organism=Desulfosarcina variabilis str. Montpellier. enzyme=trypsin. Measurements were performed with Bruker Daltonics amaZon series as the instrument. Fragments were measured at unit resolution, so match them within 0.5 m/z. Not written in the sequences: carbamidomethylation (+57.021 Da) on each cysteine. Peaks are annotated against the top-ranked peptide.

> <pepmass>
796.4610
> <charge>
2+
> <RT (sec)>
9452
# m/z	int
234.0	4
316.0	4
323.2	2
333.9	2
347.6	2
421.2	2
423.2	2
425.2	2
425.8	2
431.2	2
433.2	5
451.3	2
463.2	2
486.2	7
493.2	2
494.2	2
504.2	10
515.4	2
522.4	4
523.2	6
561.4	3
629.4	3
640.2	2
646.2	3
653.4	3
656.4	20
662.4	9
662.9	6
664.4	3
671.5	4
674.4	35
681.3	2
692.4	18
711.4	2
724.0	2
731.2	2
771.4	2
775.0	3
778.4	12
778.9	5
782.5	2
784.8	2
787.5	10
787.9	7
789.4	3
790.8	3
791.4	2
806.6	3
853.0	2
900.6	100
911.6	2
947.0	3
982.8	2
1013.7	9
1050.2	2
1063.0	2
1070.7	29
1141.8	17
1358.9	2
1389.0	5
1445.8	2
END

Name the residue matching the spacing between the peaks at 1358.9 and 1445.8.
With a residue mass of 87.0, serine (S) matches the gap of 86.9.

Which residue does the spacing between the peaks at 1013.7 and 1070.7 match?
Gap: 57.0 | Match: glycine (G) | Residue mass: 57.0

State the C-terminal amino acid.
K, lysine.

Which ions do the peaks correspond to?
900.6 = y8, 1013.7 = y9 +I, 1070.7 = y10 +G, 1141.8 = y11 +A, 671.5 = y13++ +TV, 451.3 = b4, 522.4 = b5 +A, 692.4 = b7 +GI, 789.4 = b8 +P, 1358.9 = b13, 1445.8 = b14 +S, 662.4 = y13-H2O++, 433.2 = b4-H2O, 504.2 = b5-H2O, 561.4 = b6-H2O, 674.4 = b7-H2O, 664.4 = a7, 787.5 = prec-H2O++

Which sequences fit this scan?
YSTVAGIPITELISK - 0.99

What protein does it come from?
Malate dehydrogenase (mdh, A0A5K7YYW5, Desulfosarcina widdelii), residues 185 to 199.

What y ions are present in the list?
y8, y9, y10, y11 and y13.

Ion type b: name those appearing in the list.
b4, b5, b7, b8, b13 and b14.

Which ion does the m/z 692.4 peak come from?
Peak m/z 692.4 -> b7: the first 7 residues (YSTVAGI), charge 1+.